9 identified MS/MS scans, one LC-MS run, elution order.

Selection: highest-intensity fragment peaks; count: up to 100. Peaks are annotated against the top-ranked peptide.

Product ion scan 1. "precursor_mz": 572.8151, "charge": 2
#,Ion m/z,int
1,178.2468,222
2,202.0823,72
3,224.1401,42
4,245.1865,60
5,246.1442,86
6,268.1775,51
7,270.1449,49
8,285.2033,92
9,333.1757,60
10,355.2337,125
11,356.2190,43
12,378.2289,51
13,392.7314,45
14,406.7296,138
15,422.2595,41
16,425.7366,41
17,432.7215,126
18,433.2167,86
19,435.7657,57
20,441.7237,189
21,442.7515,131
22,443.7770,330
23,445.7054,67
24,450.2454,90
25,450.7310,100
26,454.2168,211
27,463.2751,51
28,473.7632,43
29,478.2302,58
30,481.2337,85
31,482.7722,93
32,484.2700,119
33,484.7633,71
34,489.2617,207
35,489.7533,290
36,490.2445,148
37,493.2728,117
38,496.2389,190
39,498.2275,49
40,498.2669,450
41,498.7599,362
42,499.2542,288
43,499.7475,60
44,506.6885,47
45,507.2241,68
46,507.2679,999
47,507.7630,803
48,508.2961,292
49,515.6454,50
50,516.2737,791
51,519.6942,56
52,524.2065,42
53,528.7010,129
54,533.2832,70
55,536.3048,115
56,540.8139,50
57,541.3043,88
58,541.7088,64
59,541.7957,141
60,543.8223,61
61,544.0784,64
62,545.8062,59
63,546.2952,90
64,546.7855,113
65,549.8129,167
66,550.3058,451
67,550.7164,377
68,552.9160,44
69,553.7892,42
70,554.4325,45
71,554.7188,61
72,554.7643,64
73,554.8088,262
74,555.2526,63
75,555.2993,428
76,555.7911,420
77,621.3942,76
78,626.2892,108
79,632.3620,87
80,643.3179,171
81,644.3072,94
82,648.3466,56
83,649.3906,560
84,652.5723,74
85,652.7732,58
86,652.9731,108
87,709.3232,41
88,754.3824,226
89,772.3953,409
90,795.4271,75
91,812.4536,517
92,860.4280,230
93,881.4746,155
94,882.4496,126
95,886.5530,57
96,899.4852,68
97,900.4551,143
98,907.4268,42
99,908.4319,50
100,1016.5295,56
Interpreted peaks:
mz,ion
246.1442,y2+
268.1775,b2-NH3+
285.2033,b2+
333.1757,y3+
406.7296,b6++
422.2595,b3+
450.2454,b7++
478.2302,y4-H2O+
496.2389,y4+
498.2669,b8-H2O++
498.7599,b8-NH3++
507.2679,b8++
536.3048,b4+
621.3942,a5+
632.3620,b5-NH3+
649.3906,b5+
795.4271,b6-NH3+
812.4536,b6+
860.4280,y7+
881.4746,b7-H2O+
882.4496,b7-NH3+
899.4852,b7+
1016.5295,y8+
Candidate: KRHNIYSNI, confident, 99%
Modifications: none
Monoisotopic mass: 1143.6149 Da
Error: +0.7 ppm
Taxon: Homo sapiens

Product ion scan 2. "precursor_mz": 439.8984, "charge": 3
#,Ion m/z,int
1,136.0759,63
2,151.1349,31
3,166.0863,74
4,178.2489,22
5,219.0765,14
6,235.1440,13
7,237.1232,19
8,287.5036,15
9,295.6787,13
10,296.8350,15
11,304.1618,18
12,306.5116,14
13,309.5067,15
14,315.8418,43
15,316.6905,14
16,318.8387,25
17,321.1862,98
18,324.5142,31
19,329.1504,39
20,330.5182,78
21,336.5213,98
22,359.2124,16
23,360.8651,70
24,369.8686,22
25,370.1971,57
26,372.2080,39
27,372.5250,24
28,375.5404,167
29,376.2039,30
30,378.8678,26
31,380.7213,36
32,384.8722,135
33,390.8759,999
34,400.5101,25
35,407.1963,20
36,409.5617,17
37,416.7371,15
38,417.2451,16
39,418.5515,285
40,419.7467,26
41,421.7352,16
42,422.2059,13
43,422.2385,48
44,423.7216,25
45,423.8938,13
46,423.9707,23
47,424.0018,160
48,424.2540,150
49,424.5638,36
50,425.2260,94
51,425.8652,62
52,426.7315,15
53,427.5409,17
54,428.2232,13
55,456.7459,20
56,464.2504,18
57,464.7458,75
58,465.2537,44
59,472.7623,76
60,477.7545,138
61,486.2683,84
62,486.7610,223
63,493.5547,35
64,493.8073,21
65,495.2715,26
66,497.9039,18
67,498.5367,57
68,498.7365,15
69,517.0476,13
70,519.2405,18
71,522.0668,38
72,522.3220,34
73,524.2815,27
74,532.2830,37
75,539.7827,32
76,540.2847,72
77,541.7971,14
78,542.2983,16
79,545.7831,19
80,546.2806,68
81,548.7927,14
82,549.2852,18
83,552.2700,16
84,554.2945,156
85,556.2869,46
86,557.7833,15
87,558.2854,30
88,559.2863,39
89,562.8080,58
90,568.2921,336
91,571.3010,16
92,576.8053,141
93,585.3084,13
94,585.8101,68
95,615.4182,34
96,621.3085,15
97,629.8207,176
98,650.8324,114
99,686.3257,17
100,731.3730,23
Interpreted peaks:
mz,ion
136.0759,immonium Y
166.0863,y1+
316.6905,b4++
329.1504,y2+
372.2080,b5-NH3++
380.7213,b5++
486.2683,b7-H2O++
486.7610,b7-NH3++
495.2715,b7++
568.2921,b8-NH3++
576.8053,b8++
Candidate: RRYRQQTYF, confident, 98%
Modifications: none
Monoisotopic mass: 1316.6738 Da
Error: -0.3 ppm
Taxon: Homo sapiens

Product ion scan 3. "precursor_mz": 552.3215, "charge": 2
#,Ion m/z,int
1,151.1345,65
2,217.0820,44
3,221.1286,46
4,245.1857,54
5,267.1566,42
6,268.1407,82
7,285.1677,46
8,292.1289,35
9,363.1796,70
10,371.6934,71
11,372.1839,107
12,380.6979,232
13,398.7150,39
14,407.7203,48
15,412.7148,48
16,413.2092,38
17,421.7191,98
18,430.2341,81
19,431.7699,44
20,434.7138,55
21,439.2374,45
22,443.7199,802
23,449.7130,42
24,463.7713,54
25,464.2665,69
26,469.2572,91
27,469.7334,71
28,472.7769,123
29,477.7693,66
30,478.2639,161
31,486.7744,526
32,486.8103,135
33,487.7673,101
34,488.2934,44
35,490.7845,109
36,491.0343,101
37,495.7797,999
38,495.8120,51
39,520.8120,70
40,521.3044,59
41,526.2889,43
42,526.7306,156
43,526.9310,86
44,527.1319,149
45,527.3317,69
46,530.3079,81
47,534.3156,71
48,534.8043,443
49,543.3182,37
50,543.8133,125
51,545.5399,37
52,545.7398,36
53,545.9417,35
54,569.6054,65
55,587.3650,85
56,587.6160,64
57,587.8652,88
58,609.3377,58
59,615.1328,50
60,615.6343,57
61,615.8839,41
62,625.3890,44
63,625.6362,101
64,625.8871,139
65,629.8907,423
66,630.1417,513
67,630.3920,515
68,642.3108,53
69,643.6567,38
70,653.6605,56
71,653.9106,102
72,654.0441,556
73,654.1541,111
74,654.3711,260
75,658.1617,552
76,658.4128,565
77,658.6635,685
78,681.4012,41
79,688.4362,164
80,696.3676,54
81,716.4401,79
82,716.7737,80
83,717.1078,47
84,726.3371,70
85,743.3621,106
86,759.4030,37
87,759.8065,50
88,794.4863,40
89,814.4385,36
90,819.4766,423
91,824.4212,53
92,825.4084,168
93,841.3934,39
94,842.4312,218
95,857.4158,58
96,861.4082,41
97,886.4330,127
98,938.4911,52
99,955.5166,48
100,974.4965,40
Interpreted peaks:
mz,ion
245.1857,y2+
267.1566,b2-H2O+
268.1407,b2-NH3+
285.1677,b2+
371.6934,b6-H2O++
372.1839,b6-NH3++
380.6979,b6++
421.7191,b7-NH3++
430.2341,b7++
477.7693,b8-H2O++
478.2639,b8-NH3++
486.7744,b8++
488.2934,y8++
543.3182,precursor-H2O++
543.8133,precursor-NH3++
688.4362,y6+
743.3621,b6-NH3+
819.4766,y7+
842.4312,b7-NH3+
955.5166,b8-NH3+
Candidate: QRMSTRVLL, confident, 99%
Modifications: none
Monoisotopic mass: 1102.6281 Da
Error: +0.3 ppm
Taxon: Homo sapiens

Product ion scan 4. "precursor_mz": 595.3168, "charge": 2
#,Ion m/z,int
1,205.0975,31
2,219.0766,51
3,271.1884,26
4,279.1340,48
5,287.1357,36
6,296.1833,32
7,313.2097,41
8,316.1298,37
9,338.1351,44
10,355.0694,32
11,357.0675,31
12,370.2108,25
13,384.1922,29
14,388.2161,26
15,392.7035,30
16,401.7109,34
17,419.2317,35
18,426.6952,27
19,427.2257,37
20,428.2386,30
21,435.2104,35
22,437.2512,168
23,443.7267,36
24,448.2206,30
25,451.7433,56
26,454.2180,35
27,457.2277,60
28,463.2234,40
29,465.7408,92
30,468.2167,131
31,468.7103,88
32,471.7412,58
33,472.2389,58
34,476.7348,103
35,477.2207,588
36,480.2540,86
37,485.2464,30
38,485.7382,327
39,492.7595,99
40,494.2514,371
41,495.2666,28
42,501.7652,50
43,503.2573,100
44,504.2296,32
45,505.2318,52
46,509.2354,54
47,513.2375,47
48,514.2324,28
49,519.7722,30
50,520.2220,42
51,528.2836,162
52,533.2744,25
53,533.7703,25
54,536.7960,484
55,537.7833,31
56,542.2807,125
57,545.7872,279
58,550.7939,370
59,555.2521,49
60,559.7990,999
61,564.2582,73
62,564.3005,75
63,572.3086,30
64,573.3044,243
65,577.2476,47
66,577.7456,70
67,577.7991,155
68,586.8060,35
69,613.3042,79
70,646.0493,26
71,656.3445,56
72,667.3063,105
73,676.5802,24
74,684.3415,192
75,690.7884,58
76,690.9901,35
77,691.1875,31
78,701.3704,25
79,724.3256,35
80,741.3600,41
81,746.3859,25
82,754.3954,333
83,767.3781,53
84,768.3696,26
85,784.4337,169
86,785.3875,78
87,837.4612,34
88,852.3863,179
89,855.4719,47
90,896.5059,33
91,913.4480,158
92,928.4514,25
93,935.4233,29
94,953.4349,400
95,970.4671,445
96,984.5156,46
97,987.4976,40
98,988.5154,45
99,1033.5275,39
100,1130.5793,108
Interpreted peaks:
mz,ion
287.1357,internal TQG
296.1833,b2-NH3+
313.2097,b2+
370.2108,y4-H2O+
388.2161,y4+
392.7035,b6-H2O++
401.7109,b6++
427.2257,b3-NH3+
457.2277,b7-NH3++
465.7408,b7++
472.2389,y5-NH3+
485.2464,b8-H2O++
485.7382,b8-NH3++
494.2514,b8++
542.2807,b9-NH3++
550.7939,b9++
586.8060,precursor-NH3++
613.3042,b4-NH3+
684.3415,b5-NH3+
701.3704,b5+
746.3859,y7+
785.3875,b6-NH3+
913.4480,b7-NH3+
970.4671,b8-NH3+
987.4976,b8+
1033.5275,y9+
Candidate: RRMWATQGLA, confident, 99%
Modifications: none
Monoisotopic mass: 1188.6186 Da
Error: +0.4 ppm
Taxon: Homo sapiens

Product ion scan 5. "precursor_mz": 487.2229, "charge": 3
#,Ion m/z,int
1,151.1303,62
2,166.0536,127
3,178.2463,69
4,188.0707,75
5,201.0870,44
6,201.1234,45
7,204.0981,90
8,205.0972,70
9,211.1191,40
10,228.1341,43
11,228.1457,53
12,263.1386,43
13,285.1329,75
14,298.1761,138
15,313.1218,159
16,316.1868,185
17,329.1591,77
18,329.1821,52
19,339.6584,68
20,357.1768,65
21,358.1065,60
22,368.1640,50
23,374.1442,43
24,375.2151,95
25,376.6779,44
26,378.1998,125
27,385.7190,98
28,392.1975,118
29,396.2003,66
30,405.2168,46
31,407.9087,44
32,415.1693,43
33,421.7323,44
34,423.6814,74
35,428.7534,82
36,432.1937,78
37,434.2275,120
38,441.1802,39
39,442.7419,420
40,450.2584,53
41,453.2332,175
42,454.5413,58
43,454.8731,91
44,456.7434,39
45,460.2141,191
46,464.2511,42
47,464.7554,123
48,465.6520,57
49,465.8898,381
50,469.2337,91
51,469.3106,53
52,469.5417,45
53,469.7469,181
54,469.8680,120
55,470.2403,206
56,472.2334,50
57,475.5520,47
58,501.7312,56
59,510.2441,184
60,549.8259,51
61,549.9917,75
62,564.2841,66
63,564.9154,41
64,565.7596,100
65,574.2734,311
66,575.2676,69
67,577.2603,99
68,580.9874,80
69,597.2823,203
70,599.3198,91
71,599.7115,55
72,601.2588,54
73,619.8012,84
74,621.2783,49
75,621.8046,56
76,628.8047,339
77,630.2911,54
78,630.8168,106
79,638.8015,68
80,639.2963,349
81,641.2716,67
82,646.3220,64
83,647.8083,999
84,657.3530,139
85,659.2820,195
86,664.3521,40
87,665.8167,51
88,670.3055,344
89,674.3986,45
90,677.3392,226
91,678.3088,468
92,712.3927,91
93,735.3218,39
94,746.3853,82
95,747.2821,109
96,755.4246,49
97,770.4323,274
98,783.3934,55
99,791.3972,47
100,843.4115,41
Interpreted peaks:
mz,ion
166.0536,y1+
313.1218,y2+
368.1640,b5++
423.6814,b6-NH3++
432.1937,b6++
441.1802,y3+
465.8898,precursor-CH4SO+++
501.7312,b7-NH3++
510.2441,b7++
565.7596,b8-NH3++
574.2734,b8++
597.2823,y4+
621.2783,b4+
638.8015,b9-H2O++
639.2963,b9-NH3++
647.8083,b9++
735.3218,b5+
Candidate: WRYDNQRQFM[+15.9949], confident, 99%
Modifications: oxidation on M10
Monoisotopic mass: 1458.6463 Da
Error: +0.4 ppm
Taxon: Homo sapiens

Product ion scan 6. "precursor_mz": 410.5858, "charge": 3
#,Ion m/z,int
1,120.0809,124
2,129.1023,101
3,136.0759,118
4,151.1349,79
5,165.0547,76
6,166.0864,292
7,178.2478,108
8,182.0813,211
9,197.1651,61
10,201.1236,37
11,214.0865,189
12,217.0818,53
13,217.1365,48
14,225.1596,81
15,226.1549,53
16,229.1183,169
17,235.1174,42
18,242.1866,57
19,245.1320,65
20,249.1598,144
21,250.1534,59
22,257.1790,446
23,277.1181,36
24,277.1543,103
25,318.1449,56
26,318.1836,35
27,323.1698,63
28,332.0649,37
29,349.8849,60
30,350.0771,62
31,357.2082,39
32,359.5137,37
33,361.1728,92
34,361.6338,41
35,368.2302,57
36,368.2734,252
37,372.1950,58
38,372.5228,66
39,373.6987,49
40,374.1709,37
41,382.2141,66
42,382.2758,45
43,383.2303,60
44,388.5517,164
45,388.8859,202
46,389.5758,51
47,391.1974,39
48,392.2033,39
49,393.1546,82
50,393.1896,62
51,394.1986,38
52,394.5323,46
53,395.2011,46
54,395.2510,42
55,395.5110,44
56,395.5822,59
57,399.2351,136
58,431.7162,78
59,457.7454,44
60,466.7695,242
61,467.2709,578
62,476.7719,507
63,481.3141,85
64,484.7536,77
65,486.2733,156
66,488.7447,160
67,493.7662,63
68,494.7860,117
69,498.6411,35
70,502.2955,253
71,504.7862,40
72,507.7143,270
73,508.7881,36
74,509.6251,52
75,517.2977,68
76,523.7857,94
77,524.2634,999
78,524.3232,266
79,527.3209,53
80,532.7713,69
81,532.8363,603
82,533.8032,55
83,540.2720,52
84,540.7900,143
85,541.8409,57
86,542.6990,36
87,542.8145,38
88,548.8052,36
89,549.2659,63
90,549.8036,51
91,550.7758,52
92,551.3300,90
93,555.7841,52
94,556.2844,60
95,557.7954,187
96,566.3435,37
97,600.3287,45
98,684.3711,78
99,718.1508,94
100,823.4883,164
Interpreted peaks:
mz,ion
120.0809,immonium F
166.0864,y1+
225.1596,b2-NH3+
242.1866,b2+
277.1181,y2-NH3+
373.6987,y6-NH3++
374.1709,y3-NH3+
382.2141,y6++
391.1974,y3+
486.2733,y8-NH3++
494.7860,y8++
524.3232,b9-NH3++
532.8363,b9++
542.8145,y9-NH3++
551.3300,y9++
Candidate: KLPKMKLPQF, confident, 99%
Modifications: none
Monoisotopic mass: 1228.7366 Da
Error: -0.8 ppm
Taxon: Homo sapiens

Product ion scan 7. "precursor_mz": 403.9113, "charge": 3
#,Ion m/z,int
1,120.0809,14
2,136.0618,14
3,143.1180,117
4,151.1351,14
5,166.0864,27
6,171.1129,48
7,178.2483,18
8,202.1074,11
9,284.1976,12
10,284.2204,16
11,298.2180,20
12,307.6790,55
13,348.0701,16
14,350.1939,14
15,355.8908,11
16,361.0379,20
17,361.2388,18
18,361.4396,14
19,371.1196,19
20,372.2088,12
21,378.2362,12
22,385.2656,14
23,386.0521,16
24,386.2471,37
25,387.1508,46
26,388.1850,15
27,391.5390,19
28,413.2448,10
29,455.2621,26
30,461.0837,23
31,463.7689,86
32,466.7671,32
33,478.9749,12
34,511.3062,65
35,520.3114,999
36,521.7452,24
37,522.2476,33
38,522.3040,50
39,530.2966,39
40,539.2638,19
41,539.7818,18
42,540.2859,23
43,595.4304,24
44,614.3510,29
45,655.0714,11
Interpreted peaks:
mz,ion
143.1180,a2+
171.1129,b2+
284.1976,b3+
378.2362,b7++
413.2448,y7++
455.2621,y4+
463.7689,y8++
511.3062,y9-H2O++
520.3114,y9++
Candidate: GILTKELLHSV, fairly confident, 90%
Modifications: none
Monoisotopic mass: 1208.7129 Da
Error: -0.7 ppm
Taxon: Homo sapiens

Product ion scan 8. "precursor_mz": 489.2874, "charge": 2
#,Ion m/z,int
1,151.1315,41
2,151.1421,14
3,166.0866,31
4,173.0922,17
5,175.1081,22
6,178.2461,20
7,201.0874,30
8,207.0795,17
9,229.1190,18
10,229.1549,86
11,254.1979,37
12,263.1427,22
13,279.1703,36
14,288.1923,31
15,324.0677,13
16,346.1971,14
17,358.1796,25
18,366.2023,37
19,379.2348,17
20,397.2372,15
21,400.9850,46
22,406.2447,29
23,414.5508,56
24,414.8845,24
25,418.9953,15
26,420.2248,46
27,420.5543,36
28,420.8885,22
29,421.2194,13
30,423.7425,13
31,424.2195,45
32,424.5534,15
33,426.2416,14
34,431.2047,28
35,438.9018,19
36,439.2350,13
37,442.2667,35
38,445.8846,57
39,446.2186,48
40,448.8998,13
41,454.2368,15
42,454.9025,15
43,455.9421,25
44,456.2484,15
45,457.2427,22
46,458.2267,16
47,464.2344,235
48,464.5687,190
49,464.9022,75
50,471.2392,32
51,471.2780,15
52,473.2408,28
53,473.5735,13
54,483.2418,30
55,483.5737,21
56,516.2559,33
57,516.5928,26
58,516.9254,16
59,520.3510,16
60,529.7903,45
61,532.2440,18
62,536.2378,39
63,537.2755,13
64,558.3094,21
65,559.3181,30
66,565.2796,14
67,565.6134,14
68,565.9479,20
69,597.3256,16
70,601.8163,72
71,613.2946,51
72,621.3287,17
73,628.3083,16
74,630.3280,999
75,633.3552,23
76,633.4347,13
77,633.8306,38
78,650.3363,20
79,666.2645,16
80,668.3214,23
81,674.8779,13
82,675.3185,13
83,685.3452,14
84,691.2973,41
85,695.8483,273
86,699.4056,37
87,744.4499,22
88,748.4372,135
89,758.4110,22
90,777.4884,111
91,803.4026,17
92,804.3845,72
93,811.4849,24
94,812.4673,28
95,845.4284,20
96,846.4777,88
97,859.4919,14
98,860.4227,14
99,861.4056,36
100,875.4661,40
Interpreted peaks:
mz,ion
173.0922,a2+
201.0874,b2+
279.1703,y2+
423.7425,b8++
458.2267,b5+
520.3510,y4+
633.4347,y5+
699.4056,b7+
777.4884,y7+
846.4777,b8+
Candidate: AEGSLKIFI, fairly confident, 90%
Modifications: none
Monoisotopic mass: 976.5593 Da
Error: +0.9 ppm
Taxon: Homo sapiens

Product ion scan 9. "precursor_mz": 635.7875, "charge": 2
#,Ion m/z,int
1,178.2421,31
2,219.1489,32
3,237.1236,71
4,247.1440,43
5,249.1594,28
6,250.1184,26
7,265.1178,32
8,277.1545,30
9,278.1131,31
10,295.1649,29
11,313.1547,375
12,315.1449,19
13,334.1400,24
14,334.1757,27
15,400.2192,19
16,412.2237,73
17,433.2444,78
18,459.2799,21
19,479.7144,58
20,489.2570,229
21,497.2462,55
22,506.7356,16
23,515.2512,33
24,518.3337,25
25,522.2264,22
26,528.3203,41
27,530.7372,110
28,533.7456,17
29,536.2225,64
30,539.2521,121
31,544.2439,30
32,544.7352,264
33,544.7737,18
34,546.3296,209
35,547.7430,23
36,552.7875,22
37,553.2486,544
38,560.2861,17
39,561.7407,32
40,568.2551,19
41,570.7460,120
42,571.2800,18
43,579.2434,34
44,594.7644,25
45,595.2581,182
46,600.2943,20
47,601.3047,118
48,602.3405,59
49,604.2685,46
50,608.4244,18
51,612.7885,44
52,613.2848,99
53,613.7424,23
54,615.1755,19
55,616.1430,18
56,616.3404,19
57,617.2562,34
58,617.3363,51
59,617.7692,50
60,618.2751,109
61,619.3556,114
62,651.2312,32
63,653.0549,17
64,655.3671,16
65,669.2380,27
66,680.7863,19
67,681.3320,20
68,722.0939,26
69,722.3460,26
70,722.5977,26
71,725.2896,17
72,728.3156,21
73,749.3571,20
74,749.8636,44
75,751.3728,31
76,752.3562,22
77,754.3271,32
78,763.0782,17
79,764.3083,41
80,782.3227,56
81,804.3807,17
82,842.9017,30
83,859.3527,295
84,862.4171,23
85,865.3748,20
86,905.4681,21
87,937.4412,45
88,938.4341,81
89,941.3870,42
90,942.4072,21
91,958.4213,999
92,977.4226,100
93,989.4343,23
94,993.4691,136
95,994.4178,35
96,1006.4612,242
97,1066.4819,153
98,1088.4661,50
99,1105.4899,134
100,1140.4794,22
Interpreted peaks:
mz,ion
219.1489,internal VF-CO
247.1440,internal VF
250.1184,a2+
278.1131,b2+
313.1547,y2+
412.2237,y3+
479.7144,b8++
544.2439,b9-H2O++
544.7352,b9-NH3++
553.2486,b9++
728.3156,b6+
859.3527,b7+
941.3870,b8-NH3+
958.4213,b8+
993.4691,y8+
1088.4661,b9-NH3+
1105.4899,b9+
Candidate: NYNQHAMVFF, confident, 99%
Modifications: none
Monoisotopic mass: 1269.5601 Da
Error: +0.3 ppm
Taxon: Homo sapiens

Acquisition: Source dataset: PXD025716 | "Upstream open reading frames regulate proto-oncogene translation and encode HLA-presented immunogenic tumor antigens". The biological source of the sample is Homo sapiens. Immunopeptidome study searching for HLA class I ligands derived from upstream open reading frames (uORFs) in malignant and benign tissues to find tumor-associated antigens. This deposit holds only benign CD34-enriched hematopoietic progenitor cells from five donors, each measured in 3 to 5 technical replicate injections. Sample conditions: material: CD34-enriched hematopoietic progenitor cells from mobilized blood; clinical group: benign (no hematological malignancy); extract: HLA class I peptides (W6/32 immunoaffinity); method: nano-LC-MS/MS, Orbitrap Fusion Lumos, CID, positive. Take into account that no protease digestion was applied to these peptides. These are CID spectra.